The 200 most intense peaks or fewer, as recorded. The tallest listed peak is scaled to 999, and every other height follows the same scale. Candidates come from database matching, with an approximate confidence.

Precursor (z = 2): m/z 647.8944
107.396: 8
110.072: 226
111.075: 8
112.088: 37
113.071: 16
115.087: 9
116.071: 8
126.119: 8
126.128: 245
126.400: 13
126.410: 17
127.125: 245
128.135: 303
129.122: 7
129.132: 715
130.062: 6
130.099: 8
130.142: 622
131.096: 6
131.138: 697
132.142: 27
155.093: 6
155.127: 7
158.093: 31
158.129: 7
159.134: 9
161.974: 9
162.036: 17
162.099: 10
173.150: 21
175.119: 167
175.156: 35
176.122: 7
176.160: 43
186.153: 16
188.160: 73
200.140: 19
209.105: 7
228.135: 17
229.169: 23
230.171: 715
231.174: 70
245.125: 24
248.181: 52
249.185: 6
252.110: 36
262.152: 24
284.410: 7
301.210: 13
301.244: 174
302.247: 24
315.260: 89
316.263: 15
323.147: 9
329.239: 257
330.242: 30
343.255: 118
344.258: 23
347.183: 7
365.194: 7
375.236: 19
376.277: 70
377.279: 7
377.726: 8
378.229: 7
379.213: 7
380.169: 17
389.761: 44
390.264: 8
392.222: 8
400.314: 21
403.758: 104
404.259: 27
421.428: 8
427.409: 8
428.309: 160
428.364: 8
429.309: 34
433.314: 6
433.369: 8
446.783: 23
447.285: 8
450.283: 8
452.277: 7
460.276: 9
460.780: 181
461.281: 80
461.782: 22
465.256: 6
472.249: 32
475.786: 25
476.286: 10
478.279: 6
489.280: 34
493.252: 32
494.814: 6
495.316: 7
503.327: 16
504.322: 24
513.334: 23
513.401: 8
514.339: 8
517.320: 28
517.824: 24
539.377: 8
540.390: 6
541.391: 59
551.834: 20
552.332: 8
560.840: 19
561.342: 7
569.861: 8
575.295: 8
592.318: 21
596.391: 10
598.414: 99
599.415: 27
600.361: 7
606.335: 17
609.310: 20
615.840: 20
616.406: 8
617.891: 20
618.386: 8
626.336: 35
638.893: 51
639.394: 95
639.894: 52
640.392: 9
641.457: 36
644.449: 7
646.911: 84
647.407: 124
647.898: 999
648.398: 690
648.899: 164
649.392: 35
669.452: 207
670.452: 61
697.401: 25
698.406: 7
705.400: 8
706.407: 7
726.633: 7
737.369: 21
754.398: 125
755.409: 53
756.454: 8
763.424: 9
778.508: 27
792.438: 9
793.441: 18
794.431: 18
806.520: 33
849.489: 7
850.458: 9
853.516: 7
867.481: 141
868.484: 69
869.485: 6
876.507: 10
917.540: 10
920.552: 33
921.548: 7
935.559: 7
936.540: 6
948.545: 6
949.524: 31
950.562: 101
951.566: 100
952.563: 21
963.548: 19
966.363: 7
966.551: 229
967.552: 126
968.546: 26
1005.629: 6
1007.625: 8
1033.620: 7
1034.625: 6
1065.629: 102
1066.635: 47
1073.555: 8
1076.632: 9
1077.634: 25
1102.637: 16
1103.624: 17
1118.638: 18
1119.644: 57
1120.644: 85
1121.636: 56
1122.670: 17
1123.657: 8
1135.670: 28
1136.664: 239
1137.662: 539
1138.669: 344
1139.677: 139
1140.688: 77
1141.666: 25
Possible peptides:
1) (+229.16)-VVLGAHNLSR - 99%
Mods: a TMT 6/10/11-plex tag on the N-terminus
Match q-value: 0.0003
Protein: Neutrophil elastase (ELANE, P08246)
Residues: 82-91
Taxon: Homo sapiens
Residues the ladder does not order: none
Ions assigned: Imm-H (110.072) | Imm-H M+1 (111.075) | Imm-R-NH3 (112.088) | reporter (126.119) | reporter (126.128) | reporter (127.125) | reporter (128.135) | reporter (129.132) | reporter (130.142) | reporter (131.138) | reporter M+1 (132.142) | y1-NH3+ (158.093) | y1+ (175.119) | y1+ M+1 (176.122) | internal NL-CO (200.140) | internal AH (209.105) | internal NL (228.135) | tag ion (230.171) | tag ion M+1 (231.174) | y2-NH3+ (245.125) | internal HN (252.110) | y2+ (262.152) | a1+ (301.244) | a1+ M+1 (302.247) | internal AHN (323.147) | b1+ (329.239) | b1+ M+1 (330.242) | internal HNL (365.194) | y3+ (375.236) | internal GAHN (380.169) | a2+ (400.314) | b6++ (403.758) | b6++ M+1 (404.259) | b2+ (428.309) | b2+ M+1 (429.309) | b7++ (460.780) | b7++ M+1 (461.281) | b7++ M+2 (461.782) | y4-NH3+ (472.249) | y4+ (489.280) | a3+ (513.401) | b8++ (517.320) | b8++ M+1 (517.824) | b3+ (541.391) | b9-H2O++ (551.834) | b9-H2O++ M+1 (552.332) | b9++ (560.840) | b9++ M+1 (561.342) | b4+ (598.414) | b4+ M+1 (599.415) | y5-NH3+ (609.310) | y5+ (626.336) | precursor-H2O++ (638.893) | a5+ (641.457) | precursor++ (647.898) | precursor++ M+1 (648.398) | precursor++ M+2 (648.899) | b5+ (669.452) | b5+ M+1 (670.452) | y7-NH3+ (737.369) | y7+ (754.398) | y7+ M+1 (755.409) | y8-NH3+ (850.458) | y8+ (867.481) | y8+ M+1 (868.484) | y8+ M+2 (869.485) | b7+ (920.552) | b7+ M+1 (921.548) | y9-H2O+ (948.545) | y9-NH3+ (949.524) | y9+ (966.551) | y9+ M+1 (967.552)

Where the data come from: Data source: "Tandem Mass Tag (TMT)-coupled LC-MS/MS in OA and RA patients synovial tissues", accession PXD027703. The sample comes from Homo sapiens. Sample conditions: run type: fraction series; material: synovial tissue; mixed groups: rheumatoid arthritis pools and osteoarthritis pools; extract: high pH reversed-phase peptide fraction. Enzymatic digestion was performed using trypsin. MS/MS on Q Exactive, fragmentation by HCD.